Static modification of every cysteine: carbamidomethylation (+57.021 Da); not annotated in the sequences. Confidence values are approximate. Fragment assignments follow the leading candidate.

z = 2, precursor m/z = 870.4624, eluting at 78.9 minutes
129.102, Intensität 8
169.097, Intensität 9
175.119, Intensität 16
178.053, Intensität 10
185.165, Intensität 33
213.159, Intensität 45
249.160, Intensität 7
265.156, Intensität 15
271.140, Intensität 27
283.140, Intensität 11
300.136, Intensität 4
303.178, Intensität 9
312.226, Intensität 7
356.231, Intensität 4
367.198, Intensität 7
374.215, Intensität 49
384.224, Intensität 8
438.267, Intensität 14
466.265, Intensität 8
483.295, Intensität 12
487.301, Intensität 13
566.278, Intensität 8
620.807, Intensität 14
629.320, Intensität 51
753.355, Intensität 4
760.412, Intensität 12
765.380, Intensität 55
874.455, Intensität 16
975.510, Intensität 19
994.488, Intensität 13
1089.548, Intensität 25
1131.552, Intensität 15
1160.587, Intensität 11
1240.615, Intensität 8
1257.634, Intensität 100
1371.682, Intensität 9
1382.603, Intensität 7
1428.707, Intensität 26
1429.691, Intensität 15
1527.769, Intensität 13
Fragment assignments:
169.097 → int(PA)
175.119 → y1+
185.165 → a2+
213.159 → b2+
271.140 → int(VGN)
283.140 → int(NPA)
303.178 → y2+
312.226 → b3+
374.215 → y3+
466.265 → b5-NH3+
483.295 → b5+
487.301 → y4+
620.807 → y11-NH3++
629.320 → y11++
760.412 → y6+
874.455 → y7+
975.510 → y8+
1089.548 → y9+
1160.587 → y10+
1240.615 → y11-NH3+
1257.634 → y11+
1371.682 → y12+
1428.707 → y13+
1527.769 → y14+
Candidate: LVVGNPANTNCLIAQR
Match probability: 0.99
Mods: only the fixed ones; Calculated mass: 1738.9148 Da; Precursor mass error: -2.6 ppm; Explained intensity: 73%; Observed mass: 1738.910 Da; Peptide ends: one end was not made by the enzyme; Order not shown by the fragments: L1-V2, C11-L12

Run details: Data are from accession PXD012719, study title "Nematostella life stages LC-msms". The origin of the sample is Nematostella vectensis. Enzyme: trypsin. Note that the data were acquired on Q Exactive with HCD fragmentation.